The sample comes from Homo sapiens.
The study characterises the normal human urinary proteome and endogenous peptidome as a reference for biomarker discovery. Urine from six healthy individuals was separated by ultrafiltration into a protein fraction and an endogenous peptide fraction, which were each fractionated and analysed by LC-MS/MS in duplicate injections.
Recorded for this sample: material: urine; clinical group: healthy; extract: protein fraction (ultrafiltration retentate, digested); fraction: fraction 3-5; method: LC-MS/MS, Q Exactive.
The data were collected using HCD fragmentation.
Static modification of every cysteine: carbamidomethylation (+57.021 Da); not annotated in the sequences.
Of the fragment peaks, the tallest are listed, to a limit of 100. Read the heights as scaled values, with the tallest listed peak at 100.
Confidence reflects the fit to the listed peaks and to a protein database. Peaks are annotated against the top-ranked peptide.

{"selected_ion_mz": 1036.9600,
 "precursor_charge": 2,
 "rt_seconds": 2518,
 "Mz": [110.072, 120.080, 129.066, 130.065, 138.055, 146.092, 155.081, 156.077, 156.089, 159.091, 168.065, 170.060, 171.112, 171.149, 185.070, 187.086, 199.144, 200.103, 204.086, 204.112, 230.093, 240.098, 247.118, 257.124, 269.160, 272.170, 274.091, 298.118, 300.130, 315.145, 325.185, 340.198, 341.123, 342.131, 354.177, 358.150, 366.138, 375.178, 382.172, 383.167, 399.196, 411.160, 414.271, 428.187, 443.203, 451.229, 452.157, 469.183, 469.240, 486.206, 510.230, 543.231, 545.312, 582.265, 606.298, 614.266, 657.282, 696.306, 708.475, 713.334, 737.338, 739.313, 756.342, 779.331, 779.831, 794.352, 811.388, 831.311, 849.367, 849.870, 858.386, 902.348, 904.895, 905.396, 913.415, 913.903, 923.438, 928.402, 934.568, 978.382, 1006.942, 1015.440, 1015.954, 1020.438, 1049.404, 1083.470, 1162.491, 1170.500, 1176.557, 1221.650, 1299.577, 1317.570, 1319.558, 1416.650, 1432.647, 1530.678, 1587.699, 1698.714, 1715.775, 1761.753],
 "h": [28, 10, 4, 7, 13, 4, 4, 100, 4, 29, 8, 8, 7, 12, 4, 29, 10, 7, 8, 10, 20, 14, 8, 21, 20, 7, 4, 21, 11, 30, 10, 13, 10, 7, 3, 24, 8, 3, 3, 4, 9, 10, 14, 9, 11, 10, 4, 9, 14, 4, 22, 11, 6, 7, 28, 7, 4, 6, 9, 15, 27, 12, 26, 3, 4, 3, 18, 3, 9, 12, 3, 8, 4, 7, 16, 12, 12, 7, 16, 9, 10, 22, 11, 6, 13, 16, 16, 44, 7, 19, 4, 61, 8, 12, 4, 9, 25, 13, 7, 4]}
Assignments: 156.08 y1; 269.16 y2; 340.20 y3; 469.24 y4; 606.30 y5; 737.34 y6; 923.44 y8; 1083.47 y9; 1170.50 y10; 1317.57 y11; 1416.65 y12; 1530.68 y13; 1587.70 y14; 794.35 y14++; 1715.78 y15; 858.39 y15++; 230.09 b1; 358.15 b2; 486.21 b3; 543.23 b4; 756.34 b6; 451.23 y4-H2O; 849.87 y15-NH3++; 913.42 y16-H2O++; 913.90 y16-NH3++; 341.12 b2-NH3; 469.18 b3-NH3; 739.31 b6-NH3; 1319.56 b11-NH3; 257.12 int QQ; 300.13 int QGN; 399.20 int QGNV; 428.19 int QQGN; 110.07 imm(H); 120.08 imm(F); 159.09 imm(W)
Sequence: (carb)-WQQGNVFSCSVMHEALH [very high]
PTMs: carbamylation on the N-terminus
Precursor mass error: +3.0 ppm
Share of listed intensity explained: 54%
Residues whose order the peaks leave open: S10-V11